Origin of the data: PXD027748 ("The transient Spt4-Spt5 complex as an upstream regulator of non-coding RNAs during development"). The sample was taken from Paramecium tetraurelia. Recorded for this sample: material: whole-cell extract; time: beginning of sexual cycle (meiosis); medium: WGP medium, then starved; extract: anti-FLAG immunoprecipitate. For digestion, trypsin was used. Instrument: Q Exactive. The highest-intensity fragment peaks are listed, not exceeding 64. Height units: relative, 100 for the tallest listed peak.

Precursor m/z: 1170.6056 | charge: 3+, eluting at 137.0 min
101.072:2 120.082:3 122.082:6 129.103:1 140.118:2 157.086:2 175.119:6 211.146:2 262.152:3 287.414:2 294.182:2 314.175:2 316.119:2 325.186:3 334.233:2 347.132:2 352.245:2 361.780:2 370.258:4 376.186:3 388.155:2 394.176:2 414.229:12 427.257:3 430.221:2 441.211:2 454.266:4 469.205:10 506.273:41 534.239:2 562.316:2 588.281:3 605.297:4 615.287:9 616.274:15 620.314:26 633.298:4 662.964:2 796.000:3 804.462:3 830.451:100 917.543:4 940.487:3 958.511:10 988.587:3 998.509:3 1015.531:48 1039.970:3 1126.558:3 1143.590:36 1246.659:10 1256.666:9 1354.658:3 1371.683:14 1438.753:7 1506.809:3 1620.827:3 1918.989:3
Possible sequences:
- AFNGSGVPIDKGPPVLAEEFLDIQGQPINPFSR (probable)
Mods: none
Formula: C160H245N41O48
Precursor mass error: -1.2 ppm
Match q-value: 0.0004
Precursor neutral mass: 3508.795 Da
Stretches of unproven order: A1-V7, P8-G12, P13-D22, I23-Q24, P27-I28, P30-F31
Fragment ions: y1 at 175.119; y2 at 262.152; y4 at 506.273; y5 at 620.314; y7 at 830.451; y8 at 958.511; y9 at 1015.531; y11 at 1256.666; b7 at 633.298; b12 at 1143.590; y9-NH3 at 998.509; b7-H2O at 615.287; b7-NH3 at 616.274; b12-NH3 at 1126.558; internal PI at 211.146; internal PPV at 294.182; internal PIN at 325.186; internal FLD at 376.186; internal PIDK at 454.266; imm(Q) at 101.072; imm(F) at 120.082